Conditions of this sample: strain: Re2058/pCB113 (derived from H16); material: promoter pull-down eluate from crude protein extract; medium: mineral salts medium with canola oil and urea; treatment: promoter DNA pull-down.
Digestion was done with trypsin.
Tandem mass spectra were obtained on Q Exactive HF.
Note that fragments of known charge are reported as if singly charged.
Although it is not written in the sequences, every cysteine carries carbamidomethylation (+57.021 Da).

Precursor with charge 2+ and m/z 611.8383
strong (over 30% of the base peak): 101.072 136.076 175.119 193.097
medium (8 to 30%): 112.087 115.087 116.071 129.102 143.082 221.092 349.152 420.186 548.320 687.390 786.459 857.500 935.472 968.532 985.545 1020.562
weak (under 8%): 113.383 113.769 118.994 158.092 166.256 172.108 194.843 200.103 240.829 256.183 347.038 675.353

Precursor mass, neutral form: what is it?
Computed: 1221.662 Da. Method: (m/z − 1.00728) × 2.

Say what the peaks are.
175.119: y1 +R, 548.320: y4 +PYL, 221.092: b2 +GY, 349.152: b3 +Q, 420.186: b4 +A, 675.353: b6 +VR, 935.472: b8 +PY, 158.092: y1-17, 687.390: y5-17, 786.459: y6-17, 857.500: y7-17, 985.545: y8-17, 193.097: a2, 172.108: internal-QA-28, 200.103: internal-QA, 101.072: immonium Q, 112.087: immonium R-17, 136.076: immonium Y

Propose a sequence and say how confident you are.
GYQAVRPYLR - very strong, 99%

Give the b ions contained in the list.
b2, b3, b4, b6 and b8.

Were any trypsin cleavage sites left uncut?
Count: 0.

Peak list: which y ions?
y1 and y4.